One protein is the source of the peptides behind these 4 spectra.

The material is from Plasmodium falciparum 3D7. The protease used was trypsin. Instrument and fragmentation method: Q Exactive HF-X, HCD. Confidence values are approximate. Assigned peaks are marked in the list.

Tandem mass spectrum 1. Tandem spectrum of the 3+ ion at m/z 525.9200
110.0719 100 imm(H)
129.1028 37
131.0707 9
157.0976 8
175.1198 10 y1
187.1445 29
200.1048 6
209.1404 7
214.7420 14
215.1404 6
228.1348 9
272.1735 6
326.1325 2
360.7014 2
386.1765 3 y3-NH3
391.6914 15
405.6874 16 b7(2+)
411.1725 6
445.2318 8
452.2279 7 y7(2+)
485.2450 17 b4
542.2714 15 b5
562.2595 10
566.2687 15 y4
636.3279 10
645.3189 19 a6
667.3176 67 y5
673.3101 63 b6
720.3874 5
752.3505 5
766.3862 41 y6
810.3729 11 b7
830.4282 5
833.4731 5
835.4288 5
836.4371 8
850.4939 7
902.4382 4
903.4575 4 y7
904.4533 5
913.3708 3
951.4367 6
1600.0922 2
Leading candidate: RVNDGMHVTYNNR (prob. 0.99)

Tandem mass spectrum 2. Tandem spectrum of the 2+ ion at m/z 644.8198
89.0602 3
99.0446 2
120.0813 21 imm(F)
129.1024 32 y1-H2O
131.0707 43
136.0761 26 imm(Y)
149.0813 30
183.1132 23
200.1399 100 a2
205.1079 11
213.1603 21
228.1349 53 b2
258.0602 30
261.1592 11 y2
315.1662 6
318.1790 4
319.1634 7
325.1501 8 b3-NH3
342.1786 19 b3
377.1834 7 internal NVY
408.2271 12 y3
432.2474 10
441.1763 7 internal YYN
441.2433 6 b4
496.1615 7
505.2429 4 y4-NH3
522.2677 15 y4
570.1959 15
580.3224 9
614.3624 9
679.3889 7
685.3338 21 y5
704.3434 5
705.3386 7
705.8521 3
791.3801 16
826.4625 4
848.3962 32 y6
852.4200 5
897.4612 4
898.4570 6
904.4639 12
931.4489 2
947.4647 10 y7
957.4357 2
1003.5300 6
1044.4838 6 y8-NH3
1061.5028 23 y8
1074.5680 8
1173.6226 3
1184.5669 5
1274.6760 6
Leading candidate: NLNVYYNFNK (prob. 0.99)

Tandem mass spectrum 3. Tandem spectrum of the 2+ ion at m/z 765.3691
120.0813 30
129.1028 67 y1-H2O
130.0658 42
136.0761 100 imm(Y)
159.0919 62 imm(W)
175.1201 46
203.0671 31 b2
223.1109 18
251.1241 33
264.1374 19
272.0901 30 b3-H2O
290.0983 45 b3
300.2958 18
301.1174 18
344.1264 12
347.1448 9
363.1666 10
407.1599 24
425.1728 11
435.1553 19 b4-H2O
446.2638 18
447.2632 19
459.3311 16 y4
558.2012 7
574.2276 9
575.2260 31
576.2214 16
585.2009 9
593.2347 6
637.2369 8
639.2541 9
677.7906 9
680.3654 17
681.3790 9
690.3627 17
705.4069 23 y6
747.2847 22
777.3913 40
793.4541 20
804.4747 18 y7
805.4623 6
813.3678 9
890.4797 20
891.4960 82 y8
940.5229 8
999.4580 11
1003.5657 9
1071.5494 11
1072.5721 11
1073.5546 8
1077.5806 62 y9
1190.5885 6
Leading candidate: SDSYWSVMDALKK (prob. 0.99)

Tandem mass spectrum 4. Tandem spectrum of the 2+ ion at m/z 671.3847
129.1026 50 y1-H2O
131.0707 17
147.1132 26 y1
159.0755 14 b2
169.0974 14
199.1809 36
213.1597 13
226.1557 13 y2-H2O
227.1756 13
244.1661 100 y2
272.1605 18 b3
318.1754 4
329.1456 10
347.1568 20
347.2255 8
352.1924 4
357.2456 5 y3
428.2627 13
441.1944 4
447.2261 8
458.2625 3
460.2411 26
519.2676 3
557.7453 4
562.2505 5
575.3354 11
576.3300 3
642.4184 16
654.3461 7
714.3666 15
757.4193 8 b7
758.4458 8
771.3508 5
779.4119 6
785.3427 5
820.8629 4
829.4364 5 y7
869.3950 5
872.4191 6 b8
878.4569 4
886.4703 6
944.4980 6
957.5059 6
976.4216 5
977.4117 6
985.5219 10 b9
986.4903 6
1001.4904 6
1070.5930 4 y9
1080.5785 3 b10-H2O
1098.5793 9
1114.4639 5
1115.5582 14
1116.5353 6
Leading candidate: TGLIKEDDLIPK (prob. 0.99)

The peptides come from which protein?
Rhoptry neck protein 3 (PF3D7_1252100, Q8I4R5).